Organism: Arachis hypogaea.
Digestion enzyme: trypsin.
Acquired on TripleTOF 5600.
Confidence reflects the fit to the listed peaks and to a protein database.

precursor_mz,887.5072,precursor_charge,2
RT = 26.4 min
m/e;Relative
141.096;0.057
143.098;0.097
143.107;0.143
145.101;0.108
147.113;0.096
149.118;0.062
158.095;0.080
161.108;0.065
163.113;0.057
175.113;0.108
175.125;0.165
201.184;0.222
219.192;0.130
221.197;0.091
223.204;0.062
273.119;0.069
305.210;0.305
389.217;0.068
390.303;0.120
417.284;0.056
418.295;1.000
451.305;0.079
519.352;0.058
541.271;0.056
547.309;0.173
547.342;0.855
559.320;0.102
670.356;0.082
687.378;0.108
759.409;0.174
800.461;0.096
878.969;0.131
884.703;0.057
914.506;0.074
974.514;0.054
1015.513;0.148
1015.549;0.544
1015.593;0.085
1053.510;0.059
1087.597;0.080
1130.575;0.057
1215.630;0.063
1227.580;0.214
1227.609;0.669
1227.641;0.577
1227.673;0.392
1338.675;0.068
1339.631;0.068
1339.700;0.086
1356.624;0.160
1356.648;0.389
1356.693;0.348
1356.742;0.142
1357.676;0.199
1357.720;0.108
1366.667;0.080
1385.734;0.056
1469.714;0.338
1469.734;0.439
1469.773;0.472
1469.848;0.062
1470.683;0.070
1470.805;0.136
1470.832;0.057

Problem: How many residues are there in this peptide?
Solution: Length: 13 residues.

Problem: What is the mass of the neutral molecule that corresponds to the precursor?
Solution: It comes to 1773.000 Da, via (m/z − 1.00728) × 2.

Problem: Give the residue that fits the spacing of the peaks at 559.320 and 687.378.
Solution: Delta = 128.058; match: glutamine (Q) (residue mass 128.059).

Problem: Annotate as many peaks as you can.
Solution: y_3 +VDR at 389.217, y_5 +GL at 559.320, y_6 +Q at 687.378, y_7 +L at 800.461, y_8 +N at 914.506, y_9 +T at 1015.549, y_10 +D at 1130.575, y_11 +P at 1227.641, y_12 +E at 1356.693, b_1 +[iTRAQ8plex]-I at 418.295, b_2 +E at 547.342, b_4 +PD at 759.409, b_6 +TN at 974.514, b_7 +L at 1087.597, b_8 +Q at 1215.630, b_10 +GL at 1385.734, y_1-NH3 at 158.095, y_2-NH3 at 273.119, y_6-NH3 at 670.356, y_12-H2O at 1338.675, y_12-NH3 at 1339.631, a_1 at 390.303, a_2 at 519.352, precursor-NH3 2+ at 878.969, intact tag at 305.210

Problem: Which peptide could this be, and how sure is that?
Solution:
1. [iTRAQ8plex]-IEPDTNLQGLVDR (99%)

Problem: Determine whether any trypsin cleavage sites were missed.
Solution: None were missed.

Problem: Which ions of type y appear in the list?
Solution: y3, y5, y6, y7, y8, y9, y10, y11 and y12.

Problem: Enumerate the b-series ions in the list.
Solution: b1, b2, b4, b6, b7, b8 and b10.